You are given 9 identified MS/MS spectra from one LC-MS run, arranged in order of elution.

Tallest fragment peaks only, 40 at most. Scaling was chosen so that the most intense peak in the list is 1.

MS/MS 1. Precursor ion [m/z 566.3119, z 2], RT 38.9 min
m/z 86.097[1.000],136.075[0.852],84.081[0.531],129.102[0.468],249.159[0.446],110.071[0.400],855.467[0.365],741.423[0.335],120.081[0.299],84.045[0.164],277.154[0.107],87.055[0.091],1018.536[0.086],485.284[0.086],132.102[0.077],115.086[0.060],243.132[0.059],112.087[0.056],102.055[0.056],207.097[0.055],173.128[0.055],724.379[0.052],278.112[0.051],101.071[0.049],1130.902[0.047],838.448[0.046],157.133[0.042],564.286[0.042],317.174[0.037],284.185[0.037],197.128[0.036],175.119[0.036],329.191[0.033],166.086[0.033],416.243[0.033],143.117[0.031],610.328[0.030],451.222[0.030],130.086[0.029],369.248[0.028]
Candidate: LYNPRVQEI
Estimated confidence: confident
Intensity explained: 61%
Fragment ions:
m/z 86.097[1.000] L/I immonium,136.075[0.852] Y immonium,84.081[0.531] ?,129.102[0.468] ?,249.159[0.446] a2,110.071[0.400] ?,855.467[0.365] y7,741.423[0.335] y6,120.081[0.299] ?,84.045[0.164] E-H2O immonium,277.154[0.107] b2,87.055[0.091] N immonium,1018.536[0.086] y8,485.284[0.086] ?,132.102[0.077] y1,115.086[0.060] ?,243.132[0.059] y2-H2O,112.087[0.056] R-NH3 immonium,102.055[0.056] E immonium,207.097[0.055] ?,173.128[0.055] ?,724.379[0.052] ?,278.112[0.051] int(YN),101.071[0.049] Q immonium,1130.902[0.047] ?,838.448[0.046] y7-NH3,157.133[0.042] ?,564.286[0.042] ?,317.174[0.037] ?,284.185[0.037] ?,197.128[0.036] ?,175.119[0.036] ?,329.191[0.033] ?,166.086[0.033] ?,416.243[0.033] ?,143.117[0.031] ?,610.328[0.030] int(PRVQE),451.222[0.030] ?,130.086[0.029] ?,369.248[0.028] ?

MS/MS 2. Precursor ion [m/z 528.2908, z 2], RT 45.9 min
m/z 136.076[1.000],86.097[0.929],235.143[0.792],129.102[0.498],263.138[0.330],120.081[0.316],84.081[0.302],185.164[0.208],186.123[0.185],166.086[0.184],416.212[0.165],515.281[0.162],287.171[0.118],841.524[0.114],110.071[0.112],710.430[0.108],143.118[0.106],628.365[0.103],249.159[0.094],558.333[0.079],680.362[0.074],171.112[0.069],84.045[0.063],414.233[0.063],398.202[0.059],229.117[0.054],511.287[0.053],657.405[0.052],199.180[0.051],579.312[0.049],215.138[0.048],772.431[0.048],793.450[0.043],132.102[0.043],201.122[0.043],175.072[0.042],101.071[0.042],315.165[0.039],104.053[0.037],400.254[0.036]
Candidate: VYITGKEVF
Estimated confidence: confident
Intensity explained: 70%
Fragment ions:
m/z 136.076[1.000] Y immonium,86.097[0.929] L/I immonium,235.143[0.792] a2,129.102[0.498] ?,263.138[0.330] b2,120.081[0.316] F immonium,84.081[0.302] K-NH3 immonium,185.164[0.208] ?,186.123[0.185] int(GK),166.086[0.184] y1,416.212[0.165] int(TGKE),515.281[0.162] ?,287.171[0.118] int(TGK),841.524[0.114] ?,110.071[0.112] ?,710.430[0.108] ?,143.118[0.106] ?,628.365[0.103] ?,249.159[0.094] ?,558.333[0.079] ?,680.362[0.074] y6,171.112[0.069] ?,84.045[0.063] E-H2O immonium,414.233[0.063] int(GKEV),398.202[0.059] ?,229.117[0.054] int(EV),511.287[0.053] ?,657.405[0.052] ?,199.180[0.051] ?,579.312[0.049] y5,215.138[0.048] int(IT),772.431[0.048] ?,793.450[0.043] y7,132.102[0.043] ?,201.122[0.043] int(EV-CO),175.072[0.042] ?,101.071[0.042] ?,315.165[0.039] int(GKE),104.053[0.037] ?,400.254[0.036] int(ITGK)

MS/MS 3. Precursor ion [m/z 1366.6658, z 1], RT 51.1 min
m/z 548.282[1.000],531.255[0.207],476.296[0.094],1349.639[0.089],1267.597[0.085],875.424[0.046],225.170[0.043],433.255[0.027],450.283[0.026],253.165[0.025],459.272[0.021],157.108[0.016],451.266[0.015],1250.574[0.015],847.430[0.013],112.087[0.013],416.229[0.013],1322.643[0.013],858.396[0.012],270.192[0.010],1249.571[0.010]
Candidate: RLYDPTEGMVSV
Estimated confidence: fairly confident
Intensity explained: 67%
Fragment ions:
m/z 548.282[1.000] b4,531.255[0.207] ?,476.296[0.094] ?,1349.639[0.089] precursor-NH3,1267.597[0.085] ?,875.424[0.046] b7,225.170[0.043] ?,433.255[0.027] b3,450.283[0.026] ?,253.165[0.025] ?,459.272[0.021] ?,157.108[0.016] ?,451.266[0.015] ?,1250.574[0.015] ?,847.430[0.013] a7,112.087[0.013] R-NH3 immonium,416.229[0.013] ?,1322.643[0.013] ?,858.396[0.012] b7-NH3,270.192[0.010] b2,1249.571[0.010] ?

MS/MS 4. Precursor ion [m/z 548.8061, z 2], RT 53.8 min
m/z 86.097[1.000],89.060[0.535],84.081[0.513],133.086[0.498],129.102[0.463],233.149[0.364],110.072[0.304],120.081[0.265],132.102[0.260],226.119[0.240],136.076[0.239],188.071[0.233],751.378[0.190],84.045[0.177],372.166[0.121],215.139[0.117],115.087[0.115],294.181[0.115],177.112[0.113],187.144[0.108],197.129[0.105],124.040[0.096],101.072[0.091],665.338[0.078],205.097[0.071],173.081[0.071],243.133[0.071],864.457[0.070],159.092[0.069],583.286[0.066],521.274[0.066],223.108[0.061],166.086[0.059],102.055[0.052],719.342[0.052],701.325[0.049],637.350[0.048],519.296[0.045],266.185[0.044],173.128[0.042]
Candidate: KYFSGPAITL
Estimated confidence: fairly confident
Intensity explained: 46%
Fragment ions:
m/z 86.097[1.000] L/I immonium,89.060[0.535] ?,84.081[0.513] K-NH3 immonium,133.086[0.498] ?,129.102[0.463] ?,233.149[0.364] y2,110.072[0.304] ?,120.081[0.265] F immonium,132.102[0.260] y1,226.119[0.240] int(GPA),136.076[0.239] Y immonium,188.071[0.233] ?,751.378[0.190] b7,84.045[0.177] ?,372.166[0.121] ?,215.139[0.117] y2-H2O,115.087[0.115] ?,294.181[0.115] ?,177.112[0.113] ?,187.144[0.108] ?,197.129[0.105] ?,124.040[0.096] ?,101.072[0.091] ?,665.338[0.078] ?,205.097[0.071] ?,173.081[0.071] ?,243.133[0.071] ?,864.457[0.070] b8,159.092[0.069] ?,583.286[0.066] b5,521.274[0.066] ?,223.108[0.061] ?,166.086[0.059] ?,102.055[0.052] ?,719.342[0.052] ?,701.325[0.049] ?,637.350[0.048] ?,519.296[0.045] ?,266.185[0.044] ?,173.128[0.042] ?

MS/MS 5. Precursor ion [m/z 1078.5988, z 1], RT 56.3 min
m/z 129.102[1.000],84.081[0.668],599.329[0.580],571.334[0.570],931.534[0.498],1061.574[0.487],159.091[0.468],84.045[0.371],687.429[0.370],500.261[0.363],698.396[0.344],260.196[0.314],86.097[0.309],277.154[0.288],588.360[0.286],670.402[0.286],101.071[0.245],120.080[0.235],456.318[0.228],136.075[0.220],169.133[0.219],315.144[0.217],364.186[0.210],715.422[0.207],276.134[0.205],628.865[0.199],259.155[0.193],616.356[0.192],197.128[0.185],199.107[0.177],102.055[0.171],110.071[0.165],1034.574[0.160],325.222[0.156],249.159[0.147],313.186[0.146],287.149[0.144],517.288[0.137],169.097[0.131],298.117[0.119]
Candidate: RFVNVVPTF
Estimated confidence: fairly confident
Intensity explained: 31%
Fragment ions:
m/z 129.102[1.000] ?,84.081[0.668] ?,599.329[0.580] b5-NH3,571.334[0.570] ?,931.534[0.498] ?,1061.574[0.487] precursor-NH3,159.091[0.468] ?,84.045[0.371] ?,687.429[0.370] a6,500.261[0.363] b4-NH3,698.396[0.344] b6-NH3,260.196[0.314] ?,86.097[0.309] ?,277.154[0.288] ?,588.360[0.286] a5,670.402[0.286] ?,101.071[0.245] ?,120.080[0.235] F immonium,456.318[0.228] ?,136.075[0.220] ?,169.133[0.219] ?,315.144[0.217] ?,364.186[0.210] y3,715.422[0.207] b6,276.134[0.205] ?,628.865[0.199] ?,259.155[0.193] ?,616.356[0.192] b5,197.128[0.185] ?,199.107[0.177] ?,102.055[0.171] ?,110.071[0.165] ?,1034.574[0.160] ?,325.222[0.156] ?,249.159[0.147] ?,313.186[0.146] int(VNV),287.149[0.144] ?,517.288[0.137] b4,169.097[0.131] ?,298.117[0.119] ?

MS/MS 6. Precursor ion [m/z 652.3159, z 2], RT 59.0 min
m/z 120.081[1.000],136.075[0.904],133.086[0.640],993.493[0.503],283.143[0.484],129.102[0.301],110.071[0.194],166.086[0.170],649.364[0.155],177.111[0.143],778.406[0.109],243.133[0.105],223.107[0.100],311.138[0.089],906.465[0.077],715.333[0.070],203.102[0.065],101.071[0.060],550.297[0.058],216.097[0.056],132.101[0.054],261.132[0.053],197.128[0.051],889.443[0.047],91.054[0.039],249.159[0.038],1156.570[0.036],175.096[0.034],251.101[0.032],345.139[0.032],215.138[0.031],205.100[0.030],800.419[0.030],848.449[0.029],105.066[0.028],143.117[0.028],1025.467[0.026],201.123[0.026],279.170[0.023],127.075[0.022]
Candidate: FYSQEVRDLF
Estimated confidence: fairly confident
Intensity explained: 66%
Fragment ions:
m/z 120.081[1.000] F immonium,136.075[0.904] Y immonium,133.086[0.640] ?,993.493[0.503] y8,283.143[0.484] a2,129.102[0.301] ?,110.071[0.194] ?,166.086[0.170] y1,649.364[0.155] y5,177.111[0.143] ?,778.406[0.109] y6,243.133[0.105] ?,223.107[0.100] int(YS-CO),311.138[0.089] b2,906.465[0.077] y7,715.333[0.070] ?,203.102[0.065] ?,101.071[0.060] Q immonium,550.297[0.058] y4,216.097[0.056] int(SQ),132.101[0.054] ?,261.132[0.053] ?,197.128[0.051] ?,889.443[0.047] y7-NH3,91.054[0.039] ?,249.159[0.038] ?,1156.570[0.036] y9,175.096[0.034] ?,251.101[0.032] int(YS),345.139[0.032] int(SQE),215.138[0.031] ?,205.100[0.030] ?,800.419[0.030] ?,848.449[0.029] ?,105.066[0.028] ?,143.117[0.028] ?,1025.467[0.026] b8,201.123[0.026] ?,279.170[0.023] y2,127.075[0.022] ?

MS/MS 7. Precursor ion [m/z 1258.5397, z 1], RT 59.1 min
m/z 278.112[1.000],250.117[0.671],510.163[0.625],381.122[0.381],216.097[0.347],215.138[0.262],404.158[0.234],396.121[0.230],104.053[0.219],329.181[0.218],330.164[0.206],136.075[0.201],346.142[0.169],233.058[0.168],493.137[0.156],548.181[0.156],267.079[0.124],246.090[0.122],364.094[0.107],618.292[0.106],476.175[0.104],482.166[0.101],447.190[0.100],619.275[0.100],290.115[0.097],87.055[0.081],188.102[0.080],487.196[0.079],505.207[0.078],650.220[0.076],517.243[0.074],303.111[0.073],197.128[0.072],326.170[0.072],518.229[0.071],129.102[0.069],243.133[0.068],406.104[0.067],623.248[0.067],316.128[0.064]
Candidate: NYCEITGMNTL
Estimated confidence: fairly confident
Intensity explained: 81%
Fragment ions:
m/z 278.112[1.000] b2,250.117[0.671] a2,510.163[0.625] b4,381.122[0.381] b3,216.097[0.347] int(NT),215.138[0.262] y2-H2O,404.158[0.234] int(TGMN),396.121[0.230] int(YCE),104.053[0.219] M immonium,329.181[0.218] y3-H2O,330.164[0.206] ?,136.075[0.201] Y immonium,346.142[0.169] int(CEI),233.058[0.168] int(CE),493.137[0.156] ?,548.181[0.156] ?,267.079[0.124] int(YC),246.090[0.122] int(MN),364.094[0.107] ?,618.292[0.106] y6-H2O,476.175[0.104] ?,482.166[0.101] ?,447.190[0.100] int(CEIT),619.275[0.100] y6-NH3,290.115[0.097] int(TGM),87.055[0.081] a1,188.102[0.080] int(NT-CO),487.196[0.079] ?,505.207[0.078] ?,650.220[0.076] ?,517.243[0.074] y5-H2O,303.111[0.073] int(GMN),197.128[0.072] ?,326.170[0.072] ?,518.229[0.071] y5-NH3,129.102[0.069] ?,243.133[0.068] int(EI),406.104[0.067] ?,623.248[0.067] b5,316.128[0.064] ?

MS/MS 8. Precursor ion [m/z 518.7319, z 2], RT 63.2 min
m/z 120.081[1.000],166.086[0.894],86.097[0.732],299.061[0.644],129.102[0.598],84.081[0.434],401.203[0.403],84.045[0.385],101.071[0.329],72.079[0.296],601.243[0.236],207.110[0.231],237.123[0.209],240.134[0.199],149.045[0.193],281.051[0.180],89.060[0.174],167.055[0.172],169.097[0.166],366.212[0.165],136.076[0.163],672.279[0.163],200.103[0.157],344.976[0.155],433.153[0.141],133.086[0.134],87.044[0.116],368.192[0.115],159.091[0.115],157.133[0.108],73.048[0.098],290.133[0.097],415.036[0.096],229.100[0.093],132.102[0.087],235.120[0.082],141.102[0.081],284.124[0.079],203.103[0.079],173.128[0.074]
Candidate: MWDPAAQAF
Estimated confidence: confident
Intensity explained: 40%
Fragment ions:
m/z 120.081[1.000] F immonium,166.086[0.894] y1,86.097[0.732] ?,299.061[0.644] ?,129.102[0.598] ?,84.081[0.434] ?,401.203[0.403] ?,84.045[0.385] Q-NH3 immonium,101.071[0.329] Q immonium,72.079[0.296] ?,601.243[0.236] b5,207.110[0.231] ?,237.123[0.209] y2,240.134[0.199] int(PAA),149.045[0.193] ?,281.051[0.180] ?,89.060[0.174] ?,167.055[0.172] ?,169.097[0.166] ?,366.212[0.165] ?,136.076[0.163] ?,672.279[0.163] b6,200.103[0.157] ?,344.976[0.155] ?,433.153[0.141] b3,133.086[0.134] ?,87.044[0.116] ?,368.192[0.115] int(PAAQ),159.091[0.115] W immonium,157.133[0.108] ?,73.048[0.098] ?,290.133[0.097] a2,415.036[0.096] ?,229.100[0.093] ?,132.102[0.087] ?,235.120[0.082] ?,141.102[0.081] ?,284.124[0.079] int(DPA),203.103[0.079] ?,173.128[0.074] ?

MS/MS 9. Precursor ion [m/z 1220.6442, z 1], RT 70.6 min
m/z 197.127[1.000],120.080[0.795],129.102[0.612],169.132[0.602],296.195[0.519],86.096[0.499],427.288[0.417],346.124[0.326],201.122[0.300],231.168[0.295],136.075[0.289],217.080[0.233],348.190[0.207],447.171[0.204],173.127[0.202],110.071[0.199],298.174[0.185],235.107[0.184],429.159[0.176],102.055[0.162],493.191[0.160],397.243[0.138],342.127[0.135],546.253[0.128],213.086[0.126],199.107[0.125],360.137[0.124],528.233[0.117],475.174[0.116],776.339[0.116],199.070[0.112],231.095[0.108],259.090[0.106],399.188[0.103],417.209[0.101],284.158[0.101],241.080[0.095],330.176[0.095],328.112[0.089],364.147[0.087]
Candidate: SLFSEETPVVL
Estimated confidence: fairly confident
Intensity explained: 50%
Fragment ions:
m/z 197.127[1.000] ?,120.080[0.795] F immonium,129.102[0.612] ?,169.132[0.602] ?,296.195[0.519] int(PVV),86.096[0.499] L/I immonium,427.288[0.417] y4,346.124[0.326] int(SEE),201.122[0.300] b2,231.168[0.295] y2,136.075[0.289] ?,217.080[0.233] ?,348.190[0.207] b3,447.171[0.204] int(SEET),173.127[0.202] a2,110.071[0.199] ?,298.174[0.185] int(TPV),235.107[0.184] ?,429.159[0.176] ?,102.055[0.162] E immonium,493.191[0.160] int(FSEE),397.243[0.138] int(TPVV),342.127[0.135] ?,546.253[0.128] b5-H2O,213.086[0.126] ?,199.107[0.125] ?,360.137[0.124] ?,528.233[0.117] ?,475.174[0.116] ?,776.339[0.116] b7-H2O,199.070[0.112] ?,231.095[0.108] ?,259.090[0.106] ?,399.188[0.103] ?,417.209[0.101] ?,284.158[0.101] ?,241.080[0.095] ?,330.176[0.095] ?,328.112[0.089] int(SEE-H2O),364.147[0.087] int(FSE)

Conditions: The analysed material came from Homo sapiens. Immunopeptidomics study profiling the HLA class I ligandome (peptides presented by HLA class I) of the colorectal cancer cell line HCT15 carrying beta-2-microglobulin (HCT15/b2m). HLA class I complexes were immunoprecipitated with the W6/32 antibody and the eluted peptides analysed by LC-MS/MS; a single run is deposited. HLA class I complexes immunoprecipitated from cells with W6/32 antibody; bound peptides eluted and analysed by LC-MS/MS on a Q Exactive. Protease: none. Spectrometer: Q Exactive.